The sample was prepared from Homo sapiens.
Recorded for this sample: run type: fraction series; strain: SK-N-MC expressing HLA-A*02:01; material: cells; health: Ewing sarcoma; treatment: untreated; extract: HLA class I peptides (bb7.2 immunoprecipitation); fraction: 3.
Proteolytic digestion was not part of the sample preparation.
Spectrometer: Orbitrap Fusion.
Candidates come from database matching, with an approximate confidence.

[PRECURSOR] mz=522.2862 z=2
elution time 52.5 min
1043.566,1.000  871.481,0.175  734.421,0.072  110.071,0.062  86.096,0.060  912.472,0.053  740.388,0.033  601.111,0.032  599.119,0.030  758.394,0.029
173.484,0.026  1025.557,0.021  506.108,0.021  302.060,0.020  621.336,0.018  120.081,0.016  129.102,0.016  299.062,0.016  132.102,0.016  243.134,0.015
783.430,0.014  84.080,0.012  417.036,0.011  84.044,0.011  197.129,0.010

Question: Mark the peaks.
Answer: 84.044 Imm-E-H2O, 86.096 Imm-L/I, 110.071 Imm-H, 120.081 Imm-F, 132.102 y1, 243.134 y2-H2O, 734.421 y6, 783.430 b7, 871.481 y7, 912.472 b8, 1043.566 parent

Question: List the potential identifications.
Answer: ATHGRFLEI
Confidence: high
Other possibilities: none close